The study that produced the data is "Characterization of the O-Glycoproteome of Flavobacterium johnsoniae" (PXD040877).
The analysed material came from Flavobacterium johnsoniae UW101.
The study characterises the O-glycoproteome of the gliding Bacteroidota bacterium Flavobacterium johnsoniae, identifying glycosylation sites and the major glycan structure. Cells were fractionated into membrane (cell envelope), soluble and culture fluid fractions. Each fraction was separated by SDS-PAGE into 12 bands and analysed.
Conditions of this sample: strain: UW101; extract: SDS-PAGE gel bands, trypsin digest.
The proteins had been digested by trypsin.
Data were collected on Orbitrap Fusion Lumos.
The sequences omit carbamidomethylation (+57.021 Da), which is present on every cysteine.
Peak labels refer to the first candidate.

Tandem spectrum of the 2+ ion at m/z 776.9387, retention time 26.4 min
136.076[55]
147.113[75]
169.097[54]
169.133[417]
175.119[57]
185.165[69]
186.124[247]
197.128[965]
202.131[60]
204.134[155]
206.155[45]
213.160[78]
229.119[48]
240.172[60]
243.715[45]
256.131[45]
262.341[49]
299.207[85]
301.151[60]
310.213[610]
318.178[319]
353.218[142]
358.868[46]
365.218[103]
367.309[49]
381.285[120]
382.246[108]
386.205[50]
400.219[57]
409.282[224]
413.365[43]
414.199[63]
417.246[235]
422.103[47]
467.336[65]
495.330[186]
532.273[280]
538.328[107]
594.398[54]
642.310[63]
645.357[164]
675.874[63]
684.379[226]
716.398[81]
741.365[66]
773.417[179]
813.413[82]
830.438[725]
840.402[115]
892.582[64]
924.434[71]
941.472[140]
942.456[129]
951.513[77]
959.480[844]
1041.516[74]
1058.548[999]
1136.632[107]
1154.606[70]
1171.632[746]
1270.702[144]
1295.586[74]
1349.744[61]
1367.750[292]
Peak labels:
147.113 → y1
169.097 → b2-NH3
169.133 → int. PV-CO
185.165 → int. VI-CO
186.124 → b2
197.128 → int. PV
204.134 → y2
213.160 → int. VI
229.119 → int. VE
301.151 → y3-NH3
310.213 → int. PVI
318.178 → y3
365.218 → b4-NH3
382.246 → b4
400.219 → y4-NH3
409.282 → int. PVIV
417.246 → y4
467.336 → a5
495.330 → b5
532.273 → y5
538.328 → int. PVIVE
594.398 → b6
645.357 → y6
684.379 → y14^2
716.398 → y7
773.417 → y8
813.413 → y9-NH3
830.438 → y9
941.472 → y10-H2O
942.456 → y10-NH3
959.480 → y10
1041.516 → y11-NH3
1058.548 → y11
1136.632 → b12
1154.606 → y12-NH3
1171.632 → y12
1270.702 → y13
1349.744 → b14
1367.750 → y14
Top candidate: GKPVIVEGGAIDVNGK (confidence 99%)
Molecular formula: C68H117N19O22
Calculated mass: 1551.8621 Da
Explained intensity: 85%
Precursor neutral mass: 1551.863 Da
Order taken from the database: G1-K2